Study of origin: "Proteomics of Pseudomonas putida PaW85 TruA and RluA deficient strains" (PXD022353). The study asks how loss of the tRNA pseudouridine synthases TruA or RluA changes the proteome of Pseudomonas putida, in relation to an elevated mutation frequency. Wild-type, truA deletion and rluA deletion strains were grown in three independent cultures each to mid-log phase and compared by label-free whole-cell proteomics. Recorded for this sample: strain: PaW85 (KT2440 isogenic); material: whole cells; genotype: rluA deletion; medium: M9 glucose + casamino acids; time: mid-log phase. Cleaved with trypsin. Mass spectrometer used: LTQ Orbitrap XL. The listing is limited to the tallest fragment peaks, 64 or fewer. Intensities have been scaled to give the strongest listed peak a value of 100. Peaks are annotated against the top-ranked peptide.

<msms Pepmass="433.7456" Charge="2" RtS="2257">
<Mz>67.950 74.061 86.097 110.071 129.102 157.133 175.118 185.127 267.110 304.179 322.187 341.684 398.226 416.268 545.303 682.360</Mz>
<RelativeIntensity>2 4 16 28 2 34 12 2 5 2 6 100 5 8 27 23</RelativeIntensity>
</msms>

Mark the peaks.
175.118 y1 +R, 545.303 y4 +ELQ, 682.360 y5 +H, 341.684 y5++, 398.226 y6++ +I, 185.127 b2 +AI, 322.187 b3 +H, 304.179 b3-H2O, 157.133 a2, 267.110 int(HE), 86.097 imm L/I, 110.071 imm H

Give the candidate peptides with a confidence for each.
AIHELQR
How sure: secure

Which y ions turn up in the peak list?
y1, y4, y5 and y6.